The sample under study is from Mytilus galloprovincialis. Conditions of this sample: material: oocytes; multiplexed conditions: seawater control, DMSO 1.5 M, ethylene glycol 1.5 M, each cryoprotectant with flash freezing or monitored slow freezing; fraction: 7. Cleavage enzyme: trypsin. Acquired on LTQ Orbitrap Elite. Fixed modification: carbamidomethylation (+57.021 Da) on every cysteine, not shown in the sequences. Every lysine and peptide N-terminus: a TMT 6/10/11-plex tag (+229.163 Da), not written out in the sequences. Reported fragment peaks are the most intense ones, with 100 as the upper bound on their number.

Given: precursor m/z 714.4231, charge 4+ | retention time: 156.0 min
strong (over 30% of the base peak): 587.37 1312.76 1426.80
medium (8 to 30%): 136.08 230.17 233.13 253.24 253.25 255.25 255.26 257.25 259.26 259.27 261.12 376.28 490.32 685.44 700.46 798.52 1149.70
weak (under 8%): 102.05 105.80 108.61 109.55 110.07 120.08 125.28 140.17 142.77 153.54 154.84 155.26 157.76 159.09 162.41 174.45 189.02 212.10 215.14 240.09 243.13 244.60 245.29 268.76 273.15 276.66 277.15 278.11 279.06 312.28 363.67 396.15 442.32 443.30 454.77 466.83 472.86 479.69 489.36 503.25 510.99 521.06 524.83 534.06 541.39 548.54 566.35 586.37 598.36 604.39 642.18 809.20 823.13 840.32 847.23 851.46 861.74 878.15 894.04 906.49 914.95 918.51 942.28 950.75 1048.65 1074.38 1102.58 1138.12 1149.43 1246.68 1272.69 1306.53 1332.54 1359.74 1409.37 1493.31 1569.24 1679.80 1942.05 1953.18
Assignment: KGQLYTYNPYIEIIIPNK [99%]
PTMs: only the fixed ones | Molecular formula: C127[13C]12H219N26[15N]3O34 | Calculated mass: 2853.6613 Da | Error: +0.7 ppm | Explained intensity: 44% | Cleavages seen: 9 of 17 | Protein match: Vitellogenin domain-containing protein (MGAL_10B076141, A0A8B6HLJ4) | Protein positions: 1076-1093 | Protein's organism: Mytilus galloprovincialis
Peak labels: b8 (1426.80) | y3 (587.37) | b7 (1312.76) | whole tag (230.17) | b6 (1149.70) | y1 (376.28) | y2 (490.32) | y4 (700.46) | immonium Y (136.08) | b5 (1048.65) | b4++ (443.30) | b5++ (524.83) | b6-H2O++ (566.35) | int(PYIE) (503.25) | immonium E (102.05)